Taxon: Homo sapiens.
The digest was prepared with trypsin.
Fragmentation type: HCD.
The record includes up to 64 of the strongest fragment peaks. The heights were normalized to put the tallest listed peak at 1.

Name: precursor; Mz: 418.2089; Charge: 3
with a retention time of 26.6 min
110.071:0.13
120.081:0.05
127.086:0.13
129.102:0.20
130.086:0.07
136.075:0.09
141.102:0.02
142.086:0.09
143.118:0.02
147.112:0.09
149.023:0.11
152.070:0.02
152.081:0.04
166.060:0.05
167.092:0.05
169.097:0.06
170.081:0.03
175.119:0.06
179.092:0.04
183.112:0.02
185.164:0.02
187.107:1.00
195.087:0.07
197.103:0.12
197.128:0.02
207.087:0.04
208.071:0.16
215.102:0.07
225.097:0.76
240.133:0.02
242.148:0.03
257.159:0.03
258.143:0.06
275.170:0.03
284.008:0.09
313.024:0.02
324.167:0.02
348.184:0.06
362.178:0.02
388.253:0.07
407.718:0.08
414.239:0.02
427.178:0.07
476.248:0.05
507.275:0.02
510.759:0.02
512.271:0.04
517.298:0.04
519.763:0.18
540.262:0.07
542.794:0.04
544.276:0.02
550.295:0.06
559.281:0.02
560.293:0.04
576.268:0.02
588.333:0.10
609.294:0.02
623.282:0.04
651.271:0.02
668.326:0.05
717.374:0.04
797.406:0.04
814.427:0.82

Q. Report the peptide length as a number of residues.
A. The peptide has 11 residues.

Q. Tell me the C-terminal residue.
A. That is lysine (K).

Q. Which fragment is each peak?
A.
| m/z | ion |
|---|---|
| 147.112 | y1 +K |
| 275.170 | y2 +Q |
| 388.253 | y3 +L |
| 517.298 | y4 +E |
| 588.333 | y5 +A |
| 717.374 | y6 +E |
| 814.427 | y7 +P |
| 407.718 | y7++ |
| 476.248 | y8++ +H |
| 519.763 | y9++ +S |
| 215.102 | b2 +DV |
| 129.102 | y1-H2O |
| 130.086 | y1-NH3 |
| 257.159 | y2-H2O |
| 258.143 | y2-NH3 |
| 797.406 | y7-NH3 |
| 510.759 | y9-H2O++ |
| 560.293 | y10-H2O++ |
| 187.107 | a2 |
| 197.103 | int. SH-CO |
| 207.087 | int. SH-H2O |
| 225.097 | int. SH |
| 242.148 | int. LQ |
| 324.167 | int. VSH |
| 427.178 | int. PEAE |
| 540.262 | int. PEAEL |
| 668.326 | int. PEAELQ |
| 110.071 | immonium H |

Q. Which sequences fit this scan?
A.
1. DVSHPEAELQK (confidence 0.99)